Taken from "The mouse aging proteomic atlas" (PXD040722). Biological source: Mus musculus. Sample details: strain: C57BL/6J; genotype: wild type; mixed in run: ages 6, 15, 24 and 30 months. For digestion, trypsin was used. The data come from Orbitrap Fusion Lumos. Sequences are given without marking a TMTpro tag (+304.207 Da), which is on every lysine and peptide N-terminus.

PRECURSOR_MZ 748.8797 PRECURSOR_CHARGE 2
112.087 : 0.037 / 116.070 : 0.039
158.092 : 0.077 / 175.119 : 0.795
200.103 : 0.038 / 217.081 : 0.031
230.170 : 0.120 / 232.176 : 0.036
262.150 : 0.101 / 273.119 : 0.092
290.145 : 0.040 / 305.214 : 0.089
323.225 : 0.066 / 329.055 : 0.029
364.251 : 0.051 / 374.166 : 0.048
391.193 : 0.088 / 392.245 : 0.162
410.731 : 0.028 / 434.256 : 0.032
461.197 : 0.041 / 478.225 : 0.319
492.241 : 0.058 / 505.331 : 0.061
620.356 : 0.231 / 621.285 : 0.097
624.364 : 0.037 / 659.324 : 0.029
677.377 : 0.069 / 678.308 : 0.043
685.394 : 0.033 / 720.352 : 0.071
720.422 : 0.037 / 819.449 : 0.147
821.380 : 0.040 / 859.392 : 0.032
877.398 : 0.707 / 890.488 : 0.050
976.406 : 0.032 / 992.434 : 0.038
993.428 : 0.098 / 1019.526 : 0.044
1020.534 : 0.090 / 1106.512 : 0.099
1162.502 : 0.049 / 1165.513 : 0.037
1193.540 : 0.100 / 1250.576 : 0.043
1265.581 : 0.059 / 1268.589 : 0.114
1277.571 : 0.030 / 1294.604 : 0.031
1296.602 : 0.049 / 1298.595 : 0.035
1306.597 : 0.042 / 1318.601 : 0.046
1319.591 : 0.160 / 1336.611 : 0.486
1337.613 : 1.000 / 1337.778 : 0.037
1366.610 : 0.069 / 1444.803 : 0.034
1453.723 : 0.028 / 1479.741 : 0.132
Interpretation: SLDGAAAESTDR (almost certain, 99%)
Formula: C54[13C]7H102N16[15N]2O25; Theoretical neutral mass: 1495.7439 Da; Matched intensity: 47%; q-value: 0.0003; Protein's organism: Mus musculus
Peak assignments: 112.087 [imm(R-NH3)], 158.092 [y1-NH3], 175.119 [y1], 200.103 [GAA internal], 217.081 [ES internal], 273.119 [y2-NH3], 290.145 [y2], 305.214 [intact tag], 364.251 [a1], 374.166 [y3-NH3], 391.193 [y3], 392.245 [b1], 461.197 [y4-NH3], 478.225 [y4], 505.331 [b2], 620.356 [b3], 677.377 [b4], 678.308 [y6], 819.449 [b6], 859.392 [y9-H2O], 877.398 [y9], 890.488 [b7], 992.434 [y10], 1019.526 [b8]